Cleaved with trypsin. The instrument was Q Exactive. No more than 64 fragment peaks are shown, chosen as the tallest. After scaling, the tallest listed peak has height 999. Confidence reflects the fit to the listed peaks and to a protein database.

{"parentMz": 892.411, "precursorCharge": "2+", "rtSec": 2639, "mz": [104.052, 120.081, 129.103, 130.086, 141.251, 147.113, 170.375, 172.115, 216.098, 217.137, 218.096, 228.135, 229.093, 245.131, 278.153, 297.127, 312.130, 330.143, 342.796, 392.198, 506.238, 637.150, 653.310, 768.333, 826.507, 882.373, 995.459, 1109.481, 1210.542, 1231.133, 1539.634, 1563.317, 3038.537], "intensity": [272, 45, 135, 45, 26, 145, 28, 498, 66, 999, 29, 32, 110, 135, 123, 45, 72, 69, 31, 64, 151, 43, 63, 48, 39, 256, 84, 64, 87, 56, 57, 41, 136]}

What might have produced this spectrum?
MIGGNTTNLNDFNNMK [confident, 99%]

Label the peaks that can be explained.
217.14 → a2
104.05 → imm. M
882.37 → y7
506.24 → y4
147.11 → y1
129.10 → y1-H2O
245.13 → b2
278.15 → y2
229.09 → internal-NN
1210.54 → y10
995.46 → y8
330.14 → internal-GGNT
216.10 → internal-NT
392.20 → y3
653.31 → y5
768.33 → y6
130.09 → y1-NH3
120.08 → imm. F
228.14 → internal-NL